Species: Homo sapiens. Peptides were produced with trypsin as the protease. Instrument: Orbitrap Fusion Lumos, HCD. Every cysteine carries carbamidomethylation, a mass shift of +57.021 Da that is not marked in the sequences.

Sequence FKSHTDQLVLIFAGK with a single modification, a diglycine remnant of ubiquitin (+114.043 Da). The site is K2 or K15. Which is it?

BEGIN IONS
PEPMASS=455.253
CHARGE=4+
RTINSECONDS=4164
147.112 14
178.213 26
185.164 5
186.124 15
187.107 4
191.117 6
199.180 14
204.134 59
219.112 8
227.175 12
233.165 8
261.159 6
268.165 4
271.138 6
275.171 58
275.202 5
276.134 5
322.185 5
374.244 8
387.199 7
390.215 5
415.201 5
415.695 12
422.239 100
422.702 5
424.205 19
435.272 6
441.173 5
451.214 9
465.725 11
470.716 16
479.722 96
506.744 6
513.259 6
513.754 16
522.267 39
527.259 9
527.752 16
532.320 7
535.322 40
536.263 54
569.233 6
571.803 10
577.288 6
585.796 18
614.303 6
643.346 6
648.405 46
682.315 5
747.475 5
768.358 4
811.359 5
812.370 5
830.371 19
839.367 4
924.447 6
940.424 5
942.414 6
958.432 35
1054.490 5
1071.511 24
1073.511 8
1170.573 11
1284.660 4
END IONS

K2 bears the modification, and the peptide is FK(gg)SHTDQLVLIFAGK. K2, not K15, is consistent with y2 at 204.134, y4 at 422.239 and b7(2+) at 479.722.

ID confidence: secure
Matched peaks:
y4	422.239
b7(2+)	479.722
y2	204.134
y3	275.171
b8(2+)	536.263
y6	648.405
y5	535.322
b7	958.432
b8	1071.511
b6	830.371
b9(2+)	585.796
b7-H2O(2+)	470.716
b8-NH3(2+)	527.752
y2-H2O	186.124
int(LI-CO)	199.180
y1	147.112
int(LI)	227.175
b6(2+)	415.695
b8-H2O(2+)	527.259
int(IF-CO)	233.165
int(FA)	219.112
y7(2+)	374.244
b9-NH3(2+)	577.288
int(IF)	261.159
b4	614.303
int(FA-CO)	191.117
b6-H2O	812.370
y7	747.475
b7-H2O	940.424
b2	390.215
b8-NH3	1054.490
int(FAG)	276.134
int(SHTD)	441.173
y2-NH3	187.107
y5(2+)	268.165